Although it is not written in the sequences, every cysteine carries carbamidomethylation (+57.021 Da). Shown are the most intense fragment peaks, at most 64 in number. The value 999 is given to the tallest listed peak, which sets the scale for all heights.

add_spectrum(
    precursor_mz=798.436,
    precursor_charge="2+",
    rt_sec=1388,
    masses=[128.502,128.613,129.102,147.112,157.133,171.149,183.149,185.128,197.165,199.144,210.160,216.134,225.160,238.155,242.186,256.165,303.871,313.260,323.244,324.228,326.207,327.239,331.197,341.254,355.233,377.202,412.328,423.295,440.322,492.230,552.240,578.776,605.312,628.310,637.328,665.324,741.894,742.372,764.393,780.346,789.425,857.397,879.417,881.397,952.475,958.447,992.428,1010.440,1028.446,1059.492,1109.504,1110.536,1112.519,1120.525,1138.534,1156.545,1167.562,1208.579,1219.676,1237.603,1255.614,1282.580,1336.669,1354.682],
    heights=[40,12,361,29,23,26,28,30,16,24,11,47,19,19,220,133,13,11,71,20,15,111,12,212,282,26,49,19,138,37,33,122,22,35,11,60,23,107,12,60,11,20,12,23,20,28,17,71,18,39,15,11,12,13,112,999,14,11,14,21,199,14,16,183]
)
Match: LKVVPTTDHIDTEK
Certainty: 99%
Modified residues: none | Chemical formula: C70H118N18O24 | Calculated mass: 1594.8566 Da | Cleavages seen: 12 of 13 | Source protein: TIP41-like protein (TIPRL, O75663) | Protein positions: 127-140 | Protein's organism: Homo sapiens | Precursor neutral mass: 1594.857 Da
Peak annotations: 129.102 (y1-H2O+) | 147.112 (y1+) | 171.149 (int(VV-CO)) | 199.144 (int(VV)) | 225.160 (b2-NH3+) | 242.186 (b2+) | 313.260 (a3+) | 323.244 (b3-H2O+) | 324.228 (b3-NH3+) | 327.239 (int(KVV)) | 341.254 (b3+) | 377.202 (y3+) | 412.328 (a4+) | 423.295 (b4-NH3+) | 440.322 (b4+) | 492.230 (y4+) | 552.240 (int(PTTDH)) | 578.776 (y10++) | 605.312 (y5+) | 628.310 (y11++) | 665.324 (int(PTTDHI)) | 741.894 (y13++) | 742.372 (y6+) | 789.425 (parent-H2O++) | 857.397 (y7+) | 958.447 (y8+) | 1059.492 (y9+) | 1138.534 (y10-H2O+) | 1156.545 (y10+) | 1219.676 (b11+) | 1237.603 (y11-H2O+) | 1255.614 (y11+) | 1336.669 (y12-H2O+) | 1354.682 (y12+)

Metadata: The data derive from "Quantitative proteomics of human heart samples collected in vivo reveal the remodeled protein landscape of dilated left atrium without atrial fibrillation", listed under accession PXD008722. The sample analysed here came from Homo sapiens. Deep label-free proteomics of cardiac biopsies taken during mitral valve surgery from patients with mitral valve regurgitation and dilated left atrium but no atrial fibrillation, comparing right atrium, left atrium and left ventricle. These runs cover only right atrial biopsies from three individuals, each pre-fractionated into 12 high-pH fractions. The digest was prepared with trypsin. The instrument in this experiment was Q Exactive; ions were fragmented by HCD.